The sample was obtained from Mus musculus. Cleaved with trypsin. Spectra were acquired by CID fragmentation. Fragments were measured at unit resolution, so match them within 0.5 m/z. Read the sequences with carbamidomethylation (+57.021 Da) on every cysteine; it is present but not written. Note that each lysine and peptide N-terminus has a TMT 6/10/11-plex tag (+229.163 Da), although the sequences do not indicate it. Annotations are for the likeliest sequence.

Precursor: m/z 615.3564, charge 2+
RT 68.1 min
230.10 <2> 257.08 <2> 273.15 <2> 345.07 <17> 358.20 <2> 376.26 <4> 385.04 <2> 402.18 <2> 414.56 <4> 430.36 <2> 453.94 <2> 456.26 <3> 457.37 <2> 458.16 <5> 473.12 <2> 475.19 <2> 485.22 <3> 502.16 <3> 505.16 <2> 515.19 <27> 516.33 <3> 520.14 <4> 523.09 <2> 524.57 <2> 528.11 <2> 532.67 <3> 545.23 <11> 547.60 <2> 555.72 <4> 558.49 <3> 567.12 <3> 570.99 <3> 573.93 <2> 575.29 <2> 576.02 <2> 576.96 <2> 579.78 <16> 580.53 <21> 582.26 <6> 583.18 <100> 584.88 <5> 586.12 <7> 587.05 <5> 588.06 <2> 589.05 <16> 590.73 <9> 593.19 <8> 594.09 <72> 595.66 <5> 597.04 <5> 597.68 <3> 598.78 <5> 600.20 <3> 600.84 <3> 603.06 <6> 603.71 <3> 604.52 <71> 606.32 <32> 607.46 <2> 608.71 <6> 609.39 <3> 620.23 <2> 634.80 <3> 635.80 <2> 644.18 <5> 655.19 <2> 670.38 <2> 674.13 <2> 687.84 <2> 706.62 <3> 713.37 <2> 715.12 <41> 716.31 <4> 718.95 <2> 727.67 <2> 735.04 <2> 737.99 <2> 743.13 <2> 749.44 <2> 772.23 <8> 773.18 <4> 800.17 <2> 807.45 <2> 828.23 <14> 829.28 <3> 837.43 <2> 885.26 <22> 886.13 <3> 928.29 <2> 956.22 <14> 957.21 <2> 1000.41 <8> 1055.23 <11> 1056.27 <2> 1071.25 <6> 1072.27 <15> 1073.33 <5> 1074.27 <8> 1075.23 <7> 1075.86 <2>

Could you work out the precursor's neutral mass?
Mass (neutral) 1228.698 Da, computed as (m/z − 1.00728) × 2.

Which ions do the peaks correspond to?
- b1, 345.07
- b2, 458.16
- y4, 515.19
- y4 M+1, 516.33
- b3, 586.12
- p-H2O++, 606.32
- y5, 644.18
- b4, 715.12
- b4 M+1, 716.31
- y6, 772.23
- y6 M+1, 773.18
- b5, 828.23
- b5 M+1, 829.28
- y7, 885.26
- y7 M+1, 886.13
- b6, 956.22
- b6 M+1, 957.21
- b7, 1055.23
- b7 M+1, 1056.27

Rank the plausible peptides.
DLQELQVR
Chance of being right: 99%
Also possible: -

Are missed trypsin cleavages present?
Zero missed sites.

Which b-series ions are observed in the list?
b1, b2, b3, b4, b5, b6 and b7.

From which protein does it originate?
Nesprin-1 (Syne1, Q6ZWR6), residues 3532 to 3539.